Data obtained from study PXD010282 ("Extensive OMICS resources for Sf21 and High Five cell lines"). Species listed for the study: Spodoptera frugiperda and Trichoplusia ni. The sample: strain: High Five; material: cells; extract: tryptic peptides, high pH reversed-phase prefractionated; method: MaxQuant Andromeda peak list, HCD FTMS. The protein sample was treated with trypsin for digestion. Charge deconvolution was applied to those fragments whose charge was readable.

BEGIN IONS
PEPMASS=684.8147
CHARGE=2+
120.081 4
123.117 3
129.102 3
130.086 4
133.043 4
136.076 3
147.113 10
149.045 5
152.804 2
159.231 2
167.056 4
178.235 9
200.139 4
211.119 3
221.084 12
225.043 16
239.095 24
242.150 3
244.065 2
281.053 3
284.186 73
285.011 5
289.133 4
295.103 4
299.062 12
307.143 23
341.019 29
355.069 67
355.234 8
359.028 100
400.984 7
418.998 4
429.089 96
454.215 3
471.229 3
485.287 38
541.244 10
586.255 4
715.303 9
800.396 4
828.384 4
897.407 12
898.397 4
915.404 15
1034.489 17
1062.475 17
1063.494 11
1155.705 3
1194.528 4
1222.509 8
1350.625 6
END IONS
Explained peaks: y1+ at 147.113 | y2+ at 307.143 | y3+ at 454.215 | y4+ at 541.244 | y7+ at 898.397 | b4+ at 471.229 | b5+ at 586.255 | b6+ at 715.303 | b7+ at 828.384 | b8+ at 915.404 | b9+ at 1062.475 | b10+ at 1222.509 | y1-H2O+ at 129.102 | y1-NH3+ at 130.086 | y2-H2O+ at 289.133 | b2-NH3+ at 211.119 | b8-H2O+ at 897.407 | a9+ at 1034.489 | immonium F at 120.081 | immonium C(cam) at 133.043
Suggested sequence: ARQDDELSFC(+57.02)K
Certainty: confident, 99%
Competing matches: n/a
PTMs: carbamidomethylation on C10; Molecular formula: C56H89N17O21S; Protein's organism: Trichoplusia ni; Precursor neutral mass: 1367.615 Da; Order not shown by the fragments: A1-D4